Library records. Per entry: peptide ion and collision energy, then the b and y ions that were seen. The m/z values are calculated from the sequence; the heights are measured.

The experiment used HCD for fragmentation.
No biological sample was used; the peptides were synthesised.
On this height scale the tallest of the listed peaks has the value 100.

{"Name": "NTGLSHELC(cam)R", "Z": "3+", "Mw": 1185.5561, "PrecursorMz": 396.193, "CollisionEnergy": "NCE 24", "peaks": [[486.240, 100, "y8 2+"], [401.187, 95, "y6 2+"], [577.276, 56, "y4"], [370.172, 50, "b7 2+"], [536.764, 44, "y9 2+"], [357.671, 39, "y5 2+"], [457.729, 36, "y7 2+"], [448.234, 32, "y3"], [335.150, 18, "y2"], [801.367, 17, "y6"], [216.098, 15, "b2"], [714.335, 15, "y5"], [175.119, 14, "y1"]]}

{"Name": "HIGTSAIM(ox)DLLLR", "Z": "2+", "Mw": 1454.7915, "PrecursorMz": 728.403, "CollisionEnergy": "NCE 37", "peaks": [[251.150, 100, "b2"], [514.371, 59, "y4"], [1205.656, 45, "y11"], [175.119, 31, "y1"], [629.398, 10, "y5"], [1318.740, 10, "y12"], [308.172, 8, "b3"], [288.203, 6, "y2"], [1047.587, 6, "y9"], [401.287, 4, "y3"], [409.219, 4, "b4"], [567.289, 4, "b6"], [680.373, 4, "b7"], [776.433, 4, "y6"], [889.518, 4, "y7"], [960.555, 4, "y8"], [496.251, 2, "b5"], [942.435, 2, "b9"]]}

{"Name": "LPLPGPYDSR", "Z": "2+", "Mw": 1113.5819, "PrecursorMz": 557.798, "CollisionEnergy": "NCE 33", "peaks": [[791.368, 100, "y7"], [211.144, 47, "b2"], [396.188, 44, "y7 2+"], [262.151, 28, "y2"], [904.452, 16, "y8"], [694.315, 14, "y6"], [324.228, 7, "b3"], [637.294, 7, "y5"], [319.151, 6, "y5 2+"], [1001.505, 5, "y9"], [452.730, 4, "y8 2+"], [175.119, 2, "y1"], [501.256, 2, "y9 2+"], [853.445, 2, "b8"], [347.661, 1, "y6 2+"]]}

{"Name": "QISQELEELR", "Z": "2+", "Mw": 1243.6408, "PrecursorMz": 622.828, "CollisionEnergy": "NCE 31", "peaks": [[1003.505, 100, "y8"], [788.415, 42, "y6"], [659.372, 41, "y5"], [546.288, 33, "y4"], [288.203, 25, "y2"], [417.246, 20, "y3"], [242.150, 18, "b2"], [916.473, 15, "y7"], [175.119, 14, "y1"], [329.182, 9, "b3"], [1116.589, 5, "y9"], [502.256, 3, "y8 2+"], [458.740, 2, "y7 2+"], [330.190, 1, "y5 2+"], [586.283, 1, "b5"]]}

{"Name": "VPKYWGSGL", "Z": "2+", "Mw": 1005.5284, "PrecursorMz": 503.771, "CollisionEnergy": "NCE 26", "peaks": [[454.237, 100, "y8 2+"], [907.467, 37, "y8"], [810.414, 14, "y7"], [189.123, 12, "y2"], [818.420, 8, "b7"], [132.102, 6, "y1"], [875.441, 6, "b8"], [197.128, 4, "b2"], [519.256, 4, "y5"], [674.366, 4, "b5"], [731.388, 4, "b6"], [276.155, 3, "y3"], [333.177, 3, "y4"], [488.287, 3, "b4"], [682.320, 3, "y6"], [325.223, 2, "b3"], [438.224, 2, "b8 2+"]]}